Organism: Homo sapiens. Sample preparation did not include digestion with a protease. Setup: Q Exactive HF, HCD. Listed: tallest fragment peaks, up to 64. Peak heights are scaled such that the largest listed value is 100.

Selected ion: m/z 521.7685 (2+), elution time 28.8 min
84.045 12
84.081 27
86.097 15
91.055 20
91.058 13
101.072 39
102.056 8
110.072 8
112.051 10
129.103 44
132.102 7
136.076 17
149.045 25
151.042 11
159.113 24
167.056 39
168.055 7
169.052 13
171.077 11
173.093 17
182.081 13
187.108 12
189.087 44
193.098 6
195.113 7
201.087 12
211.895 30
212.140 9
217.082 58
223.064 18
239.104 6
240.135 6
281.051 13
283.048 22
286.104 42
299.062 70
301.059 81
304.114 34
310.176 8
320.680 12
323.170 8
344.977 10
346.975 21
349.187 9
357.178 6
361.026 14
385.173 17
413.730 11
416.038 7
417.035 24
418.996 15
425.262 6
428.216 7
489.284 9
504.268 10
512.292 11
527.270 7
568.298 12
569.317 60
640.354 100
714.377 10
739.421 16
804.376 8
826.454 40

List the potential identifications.
SESVAGSHRL, probability 0.99

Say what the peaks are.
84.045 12 imm(E-H2O)
84.081 27 unknown
86.097 15 imm(L/I)
91.055 20 unknown
91.058 13 unknown
101.072 39 unknown
102.056 8 imm(E)
110.072 8 imm(H)
112.051 10 unknown
129.103 44 unknown
132.102 7 y1
136.076 17 unknown
149.045 25 unknown
151.042 11 unknown
159.113 24 unknown
167.056 39 unknown
168.055 7 unknown
169.052 13 unknown
171.077 11 unknown
173.093 17 unknown
182.081 13 unknown
187.108 12 unknown
189.087 44 a2
193.098 6 unknown
195.113 7 unknown
201.087 12 unknown
211.895 30 unknown
212.140 9 unknown
217.082 58 b2
223.064 18 unknown
239.104 6 unknown
240.135 6 unknown
281.051 13 unknown
283.048 22 unknown
286.104 42 b3-H2O
299.062 70 unknown
301.059 81 unknown
304.114 34 b3
310.176 8 unknown
320.680 12 y6^2
323.170 8 unknown
344.977 10 unknown
346.975 21 unknown
349.187 9 unknown
357.178 6 unknown
361.026 14 unknown
385.173 17 b4-H2O
413.730 11 y8^2
416.038 7 unknown
417.035 24 unknown
418.996 15 unknown
425.262 6 y3
428.216 7 unknown
489.284 9 unknown
504.268 10 unknown
512.292 11 y4
527.270 7 unknown
568.298 12 unknown
569.317 60 y5
640.354 100 y6
714.377 10 unknown
739.421 16 y7
804.376 8 unknown
826.454 40 y8

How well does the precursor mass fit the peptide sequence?
Referenced to the computed m/z of 521.7674, the error is +2.0 ppm.

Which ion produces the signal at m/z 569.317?
m/z: 569.317 | Ion: y5 | Description: the last 5 residues (GSHRL), charge 1+